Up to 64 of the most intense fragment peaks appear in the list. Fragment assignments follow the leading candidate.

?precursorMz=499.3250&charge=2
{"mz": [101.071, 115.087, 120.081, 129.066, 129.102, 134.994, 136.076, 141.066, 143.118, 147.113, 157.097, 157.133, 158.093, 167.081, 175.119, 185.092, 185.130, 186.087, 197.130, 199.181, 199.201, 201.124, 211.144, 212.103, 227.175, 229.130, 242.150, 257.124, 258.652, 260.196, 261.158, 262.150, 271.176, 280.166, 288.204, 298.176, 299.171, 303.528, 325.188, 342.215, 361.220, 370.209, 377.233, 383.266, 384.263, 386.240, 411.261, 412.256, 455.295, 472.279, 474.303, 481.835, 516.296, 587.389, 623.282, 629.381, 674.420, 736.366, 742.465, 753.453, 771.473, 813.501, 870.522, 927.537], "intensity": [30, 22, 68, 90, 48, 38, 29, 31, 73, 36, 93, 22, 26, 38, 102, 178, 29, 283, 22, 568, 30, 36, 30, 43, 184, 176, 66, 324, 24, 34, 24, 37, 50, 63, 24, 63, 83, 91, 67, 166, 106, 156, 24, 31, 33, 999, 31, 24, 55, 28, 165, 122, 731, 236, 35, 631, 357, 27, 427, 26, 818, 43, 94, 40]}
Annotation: 175.119: y1, 262.150: y2, 361.220: y3, 474.303: y4, 587.389: y5, 674.420: y6, 771.473: y7, 386.240: y7 2+, 227.175: b2, 411.261: b4, 158.093: y1-NH3, 377.233: y7-H2O 2+, 199.181: a2, 383.266: a4, 157.097: int(PS-CO), 167.081: int(PS-H2O), 185.092: int(PS), 201.124: int(SL), 211.144: int(LP), 280.166: int(LPS-H2O), 298.176: int(LPS)
Proposed sequence: LLPSLLVSR
Posterior probability: 99%
Elemental formula: C46H84N12O12 | Share of listed intensity explained: 48% | Bonds covered: 7 of 8 | From protein: Acetylornithine aminotransferase (argD, A0ABT6TVM3) | Position in protein: 361-369 | Residues the ladder does not order: none

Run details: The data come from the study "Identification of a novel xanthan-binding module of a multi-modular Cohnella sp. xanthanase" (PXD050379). Source organism: Cohnella sp. Sample details: strain: 56 VKM B-36720; genome: JAZDQE000000000; material: culture supernatant (secretome); extract: in-gel tryptic digest. The proteins were cleaved with trypsin. MS/MS on Q Exactive HF, fragmentation by HCD.